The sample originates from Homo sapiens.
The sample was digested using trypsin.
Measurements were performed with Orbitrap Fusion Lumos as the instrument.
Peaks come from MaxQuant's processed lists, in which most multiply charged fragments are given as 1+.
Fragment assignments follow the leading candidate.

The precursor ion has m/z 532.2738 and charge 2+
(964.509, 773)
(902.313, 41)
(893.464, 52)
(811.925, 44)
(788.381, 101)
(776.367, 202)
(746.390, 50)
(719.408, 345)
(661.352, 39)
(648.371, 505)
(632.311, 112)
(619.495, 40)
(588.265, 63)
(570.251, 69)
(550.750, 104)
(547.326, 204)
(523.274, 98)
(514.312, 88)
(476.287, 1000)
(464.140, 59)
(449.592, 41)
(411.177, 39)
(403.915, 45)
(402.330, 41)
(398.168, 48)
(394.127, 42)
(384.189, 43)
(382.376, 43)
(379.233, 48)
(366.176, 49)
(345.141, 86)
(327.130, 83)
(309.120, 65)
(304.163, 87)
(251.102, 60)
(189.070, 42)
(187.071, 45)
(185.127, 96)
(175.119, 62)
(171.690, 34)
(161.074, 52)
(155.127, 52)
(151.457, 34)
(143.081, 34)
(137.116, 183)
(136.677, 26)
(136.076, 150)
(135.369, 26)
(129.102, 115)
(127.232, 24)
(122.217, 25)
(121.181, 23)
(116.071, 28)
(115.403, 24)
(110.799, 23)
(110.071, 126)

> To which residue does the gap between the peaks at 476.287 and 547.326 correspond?
Gap: 71.039 | Match: alanine (A) | Residue mass: 71.037

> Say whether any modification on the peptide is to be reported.
Yes, it has a heavy SILAC label on R11.

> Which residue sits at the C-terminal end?
R, arginine.

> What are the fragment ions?
185.127 -> y1 +R[Label:13C(6)15N(4)]; 379.233 -> y3 +PP; 476.287 -> y4 +P; 547.326 -> y5 +A; 648.371 -> y6 +T; 719.408 -> y7 +A; 187.071 -> b2 +AD; 345.141 -> b4 +GT; 588.265 -> b7 +ATA; 327.130 -> b4-H2O; 398.168 -> b5-H2O; 570.251 -> b7-H2O; 523.274 -> precursor-H2O^2

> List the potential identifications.
ADGTATAPPPR[Label:13C(6)15N(4)], 0.99

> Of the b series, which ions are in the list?
b2, b4 and b7.

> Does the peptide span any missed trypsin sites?
No, none.

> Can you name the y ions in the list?
y1, y3, y4, y5, y6 and y7.

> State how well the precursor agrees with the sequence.
Computed m/z 532.2739, giving -0.3 ppm error.